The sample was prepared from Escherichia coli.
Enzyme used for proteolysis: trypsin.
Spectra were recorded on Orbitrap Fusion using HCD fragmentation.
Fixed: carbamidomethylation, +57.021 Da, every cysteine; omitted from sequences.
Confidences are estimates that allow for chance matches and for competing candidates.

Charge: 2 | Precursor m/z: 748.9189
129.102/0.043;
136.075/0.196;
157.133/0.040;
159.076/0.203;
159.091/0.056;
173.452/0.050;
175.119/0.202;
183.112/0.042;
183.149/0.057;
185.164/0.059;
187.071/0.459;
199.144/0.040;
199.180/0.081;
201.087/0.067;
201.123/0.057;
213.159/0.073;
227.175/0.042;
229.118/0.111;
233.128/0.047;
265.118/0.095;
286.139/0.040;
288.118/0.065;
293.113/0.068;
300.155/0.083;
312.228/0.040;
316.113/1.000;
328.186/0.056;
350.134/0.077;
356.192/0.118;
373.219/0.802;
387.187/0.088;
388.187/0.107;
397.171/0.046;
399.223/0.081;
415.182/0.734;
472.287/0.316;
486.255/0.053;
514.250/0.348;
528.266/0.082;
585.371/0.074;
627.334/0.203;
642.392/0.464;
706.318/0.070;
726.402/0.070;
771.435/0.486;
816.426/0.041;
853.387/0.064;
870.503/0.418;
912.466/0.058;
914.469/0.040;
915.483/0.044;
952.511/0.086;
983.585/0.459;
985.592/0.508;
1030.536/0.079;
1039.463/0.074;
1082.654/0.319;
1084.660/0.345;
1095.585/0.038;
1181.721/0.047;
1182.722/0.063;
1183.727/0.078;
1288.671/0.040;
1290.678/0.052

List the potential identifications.
DAEVVLVEGLVPTR
Confidence: 0.99
Lower-ranked matches: none

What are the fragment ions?
b3 = 316.113, y3 = 373.219, b4 = 415.182, y7 = 771.435, y6 = 642.392, b2 = 187.071, y9 = 983.585, y8 = 870.503, b5 = 514.250, y10 = 1082.654, y4 = 472.287, a2 = 159.076, b6 = 627.334, y1 = 175.119, y3-NH3 = 356.192, EV internal = 229.118, a4 = 387.187, AEV internal = 300.155, AEVV internal = 399.223, y11 iso2 = 1183.727, y5 = 585.371, VL internal = 213.159, b7 = 726.402, AE internal = 201.087, a3 = 288.118, y11 iso1 = 1182.722, VL-CO internal = 185.164, b9 = 912.466, EV-CO internal = 201.123, EVV internal = 328.186, a5 = 486.255, y11 = 1181.721, b4-H2O = 397.171, VV internal = 199.144, VEG internal = 286.139, VVL internal = 312.228